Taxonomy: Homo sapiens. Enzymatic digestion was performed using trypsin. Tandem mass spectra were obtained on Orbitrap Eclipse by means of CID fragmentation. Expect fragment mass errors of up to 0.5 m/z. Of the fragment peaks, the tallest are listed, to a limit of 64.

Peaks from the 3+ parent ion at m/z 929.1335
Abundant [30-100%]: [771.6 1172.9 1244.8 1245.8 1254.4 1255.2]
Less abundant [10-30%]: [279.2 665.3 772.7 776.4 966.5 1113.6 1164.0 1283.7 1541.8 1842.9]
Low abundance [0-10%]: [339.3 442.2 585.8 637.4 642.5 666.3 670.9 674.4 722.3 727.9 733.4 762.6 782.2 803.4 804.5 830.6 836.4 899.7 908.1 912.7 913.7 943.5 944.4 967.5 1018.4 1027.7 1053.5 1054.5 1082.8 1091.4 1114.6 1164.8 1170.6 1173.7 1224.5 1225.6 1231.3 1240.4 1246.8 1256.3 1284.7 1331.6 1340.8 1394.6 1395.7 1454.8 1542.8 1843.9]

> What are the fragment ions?
y2 +PY 279.2, y3 +Y 442.2, y5 +QY 733.4, y7 +PL 943.5, y11 1331.6, b4 674.4, b5 +E 803.4, b6 +Y 966.5, b7 +F 1113.6, b8 +G 1170.6, b8++ 585.8, b9 +L 1283.7, b10 +G 1340.8, b11 +N 1454.8, b11++ 727.9, b12 +S 1541.8, b12++ 771.6, b15 +PGF 1842.9, b19++ 1172.9, b20++ +Y 1254.4, b12-H2O++ 762.6, b19-H2O++ or b19-NH3++ 1164.0, y10 or b20-H2O++ 1244.8, b5 13C 804.5, y7 13C 944.4, b6 13C 967.5, b7 13C 1114.6, b9 13C 1284.7, b12 13C 1542.8, b15 13C 1843.9

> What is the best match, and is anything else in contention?
[TMTpro]-VGNVEYFGLGNSPGFPLQYYPY, 99%

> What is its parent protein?
Sodium/potassium-transporting ATPase subunit beta-1 (ATP1B1, P05026), residues 224 to 245.